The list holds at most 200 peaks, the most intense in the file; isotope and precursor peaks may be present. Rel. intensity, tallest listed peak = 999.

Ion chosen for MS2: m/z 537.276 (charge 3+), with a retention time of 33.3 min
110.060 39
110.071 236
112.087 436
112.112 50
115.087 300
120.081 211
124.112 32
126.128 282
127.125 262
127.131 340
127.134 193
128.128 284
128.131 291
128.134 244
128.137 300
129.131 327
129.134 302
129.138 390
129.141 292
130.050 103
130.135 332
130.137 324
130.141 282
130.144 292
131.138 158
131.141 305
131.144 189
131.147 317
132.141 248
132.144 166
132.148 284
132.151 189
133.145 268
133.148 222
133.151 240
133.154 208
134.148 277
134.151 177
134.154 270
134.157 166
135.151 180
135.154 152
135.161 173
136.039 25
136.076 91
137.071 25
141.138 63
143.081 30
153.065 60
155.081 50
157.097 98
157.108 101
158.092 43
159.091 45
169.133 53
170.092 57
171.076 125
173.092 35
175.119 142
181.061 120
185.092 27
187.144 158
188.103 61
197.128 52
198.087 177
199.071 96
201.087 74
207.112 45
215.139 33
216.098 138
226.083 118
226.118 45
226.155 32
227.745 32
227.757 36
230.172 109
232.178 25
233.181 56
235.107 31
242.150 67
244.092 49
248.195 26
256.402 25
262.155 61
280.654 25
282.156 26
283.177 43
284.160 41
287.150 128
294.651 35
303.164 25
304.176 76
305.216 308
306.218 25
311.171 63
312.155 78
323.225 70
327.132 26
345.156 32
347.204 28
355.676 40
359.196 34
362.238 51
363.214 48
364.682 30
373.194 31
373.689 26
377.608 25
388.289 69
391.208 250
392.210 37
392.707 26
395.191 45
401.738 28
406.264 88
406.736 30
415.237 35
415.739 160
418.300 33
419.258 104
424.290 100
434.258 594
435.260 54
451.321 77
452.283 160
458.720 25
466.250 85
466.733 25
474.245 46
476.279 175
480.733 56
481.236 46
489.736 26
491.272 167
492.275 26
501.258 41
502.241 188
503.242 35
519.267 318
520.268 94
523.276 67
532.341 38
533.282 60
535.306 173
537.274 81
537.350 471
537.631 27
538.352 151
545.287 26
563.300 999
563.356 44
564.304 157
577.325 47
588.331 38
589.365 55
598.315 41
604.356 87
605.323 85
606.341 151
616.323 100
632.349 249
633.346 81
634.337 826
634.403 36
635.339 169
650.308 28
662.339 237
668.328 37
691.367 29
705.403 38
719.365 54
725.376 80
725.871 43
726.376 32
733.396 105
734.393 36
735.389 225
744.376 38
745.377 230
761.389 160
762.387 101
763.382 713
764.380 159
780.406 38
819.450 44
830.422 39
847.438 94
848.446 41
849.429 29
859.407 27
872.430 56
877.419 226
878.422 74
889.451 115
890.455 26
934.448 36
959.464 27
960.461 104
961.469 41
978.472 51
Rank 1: (tmtpro)-EEAENTLQS(-h2o)FR, probability 0.40
Neutral mass: 1608.806 Da
What each peak is:
mz,ion
175.119,y1
391.208,y3
519.267,y4
632.349,y5
733.396,y6
847.438,y7
434.258,b1
563.300,b2
634.337,b3
763.382,b4
877.419,b5
978.472,b6
157.108,y1-H2O
158.092,y1-NH3
304.176,y2-H2O
373.194,y3-H2O
501.258,y4-H2O
502.241,y4-NH3
830.422,y7-NH3
959.464,y8-NH3
545.287,b2-H2O
616.323,b3-H2O
745.377,b4-H2O
859.407,b5-H2O
960.461,b6-H2O
406.264,a1
535.306,a2
606.341,a3
849.429,a5
537.274,prec³⁺
170.092,internal QS(-h2o)-CO
173.092,internal EA-CO
187.144,internal TL-CO
188.103,internal NT-CO
197.128,internal TL-H2O
198.087,internal QS(-h2o)
201.087,internal EA
215.139,internal TL
216.098,internal NT
226.083,internal EN-H2O
242.150,internal LQ
244.092,internal EN
311.171,internal LQS(-h2o)
345.156,internal QS(-h2o)F
112.087,Imm-R-NH3
120.081,Imm-F
305.216,tag ion
126.128,tag reporter
127.125,tag reporter
127.131,tag reporter
127.134,tag reporter
128.128,tag reporter
128.131,tag reporter
128.134,tag reporter
128.137,tag reporter
129.131,tag reporter
129.134,tag reporter
129.138,tag reporter
129.141,tag reporter
130.135,tag reporter
130.137,tag reporter
130.141,tag reporter
130.144,tag reporter
131.138,tag reporter
131.141,tag reporter
131.144,tag reporter
131.147,tag reporter
132.141,tag reporter
132.144,tag reporter
132.148,tag reporter
132.151,tag reporter
133.145,tag reporter
133.148,tag reporter
133.151,tag reporter
133.154,tag reporter
134.148,tag reporter
134.151,tag reporter
134.154,tag reporter
134.157,tag reporter
135.151,tag reporter
135.154,tag reporter
135.161,tag reporter
306.218,tag ion+i
392.210,y3+i
435.260,b1+i
503.242,y4-NH3+i
520.268,y4+i
564.304,b2+i
635.339,b3+i
734.393,y6+i
764.380,b4+i
848.446,y7+i
878.422,b5+i
961.469,b6-H2O+i

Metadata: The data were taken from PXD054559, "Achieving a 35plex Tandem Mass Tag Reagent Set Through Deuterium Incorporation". Sample source (organism): Homo sapiens. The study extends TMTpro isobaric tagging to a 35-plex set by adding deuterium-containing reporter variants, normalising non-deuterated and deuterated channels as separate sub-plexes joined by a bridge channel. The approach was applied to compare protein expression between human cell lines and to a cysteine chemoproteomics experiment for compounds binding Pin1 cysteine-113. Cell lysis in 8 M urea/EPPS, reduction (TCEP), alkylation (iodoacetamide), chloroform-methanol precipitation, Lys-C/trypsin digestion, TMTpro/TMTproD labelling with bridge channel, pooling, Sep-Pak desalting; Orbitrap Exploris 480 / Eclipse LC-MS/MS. Conditions of this sample: material: cells. Proteins were digested with trypsin. Fragmentation was done with HCD.